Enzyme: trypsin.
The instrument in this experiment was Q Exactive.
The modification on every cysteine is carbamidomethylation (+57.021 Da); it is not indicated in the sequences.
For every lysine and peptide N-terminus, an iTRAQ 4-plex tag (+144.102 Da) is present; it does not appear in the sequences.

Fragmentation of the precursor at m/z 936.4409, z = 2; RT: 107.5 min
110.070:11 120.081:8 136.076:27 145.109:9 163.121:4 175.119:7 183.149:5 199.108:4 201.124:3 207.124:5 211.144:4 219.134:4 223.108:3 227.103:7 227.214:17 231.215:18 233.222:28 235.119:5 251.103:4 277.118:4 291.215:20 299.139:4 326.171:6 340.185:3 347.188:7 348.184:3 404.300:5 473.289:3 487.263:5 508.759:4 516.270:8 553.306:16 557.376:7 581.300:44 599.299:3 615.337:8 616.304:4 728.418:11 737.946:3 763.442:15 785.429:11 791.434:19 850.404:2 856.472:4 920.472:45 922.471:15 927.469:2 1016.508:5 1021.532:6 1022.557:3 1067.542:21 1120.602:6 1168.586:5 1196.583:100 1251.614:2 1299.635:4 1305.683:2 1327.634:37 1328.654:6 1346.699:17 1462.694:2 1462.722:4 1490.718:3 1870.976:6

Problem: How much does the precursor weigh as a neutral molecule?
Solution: 1870.867 Da, where the mass equals 2 times (m/z − 1.00728).

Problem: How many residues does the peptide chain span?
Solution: It has 14 residues.

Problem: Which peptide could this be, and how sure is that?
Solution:
* MAPHPLEFEMYYSL | 0.99

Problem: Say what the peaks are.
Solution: 110.07: H immonium | 120.08: F immonium | 136.08: Y immonium | 145.11: intact tag | 183.15: int(PL-28) | 201.12: y2-18 | 207.12: int(PH-28) | 211.14: int(PL) | 219.13: y2 | 223.11: int(YS-28) | 235.12: int(PH) | 251.10: int(YS) | 277.12: int(EF) | 340.19: int(PLE) | 347.19: b2 | 553.31: a4 | 581.30: b4 | 763.44: a6 | 791.43: b6 | 920.47: b7 | 1067.54: b8 | 1168.59: a9 | 1196.58: b9 | 1299.64: a10 | 1327.63: b10 | 1462.69: a11 | 1490.72: b11

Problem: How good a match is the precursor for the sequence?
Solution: The theoretical value, m/z 936.4451, yields a relative error of -4.4 ppm.

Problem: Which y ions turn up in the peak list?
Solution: y2.

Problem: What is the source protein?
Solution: Glutamine synthetase (glnA, P25821), residues 459 to 472 (other genes whose proteins hold it: 1).

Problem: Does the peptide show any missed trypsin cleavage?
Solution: The peptide contains none.